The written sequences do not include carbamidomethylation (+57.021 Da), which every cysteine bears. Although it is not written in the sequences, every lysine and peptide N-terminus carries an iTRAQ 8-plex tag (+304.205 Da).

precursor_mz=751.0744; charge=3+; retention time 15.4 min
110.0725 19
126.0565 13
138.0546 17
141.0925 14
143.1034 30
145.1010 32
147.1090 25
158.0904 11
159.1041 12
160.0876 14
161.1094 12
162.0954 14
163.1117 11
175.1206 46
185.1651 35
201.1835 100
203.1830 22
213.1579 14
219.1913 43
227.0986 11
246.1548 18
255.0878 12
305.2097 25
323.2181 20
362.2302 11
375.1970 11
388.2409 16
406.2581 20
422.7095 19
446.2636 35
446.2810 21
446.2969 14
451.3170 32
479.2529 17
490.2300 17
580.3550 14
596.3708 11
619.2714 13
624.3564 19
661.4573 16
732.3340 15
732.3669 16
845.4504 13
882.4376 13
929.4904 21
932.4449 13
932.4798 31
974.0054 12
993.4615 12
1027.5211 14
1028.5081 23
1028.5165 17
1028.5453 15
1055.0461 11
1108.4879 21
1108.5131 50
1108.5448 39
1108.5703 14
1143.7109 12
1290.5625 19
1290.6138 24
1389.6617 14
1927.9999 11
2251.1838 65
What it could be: {"TAFSKPESFSDATVR": 0.90}
Modified residues: only the fixed ones
Formula: C86[13C]14H159N25[15N]2O31
Calculated mass: 2250.2106 Da
Mass error: -4.1 ppm
Share of listed intensity explained: 19%
Neutral mass: 2250.201 Da
Peak labels: 158.0904 = y1-NH3 | 175.1206 = y1 | 305.2097 = whole tag | 406.2581 = b1 | 446.2636 = y4 | 596.3708 = a3 | 624.3564 = b3 | 882.4376 = y8 | 993.4615 = y9-H2O | 1108.5131 = y10 | 1143.7109 = b5

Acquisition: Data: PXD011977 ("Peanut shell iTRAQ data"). The material is from Arachis hypogaea. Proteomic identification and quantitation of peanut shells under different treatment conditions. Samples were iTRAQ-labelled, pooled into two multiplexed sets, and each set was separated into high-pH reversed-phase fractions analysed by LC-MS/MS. Conditions of this sample: run type: fraction series; material: shell; extract: high-pH reversed-phase peptide fraction; itraq channels: mixed treatment conditions. Digest: trypsin. Which instrument? TripleTOF 5600.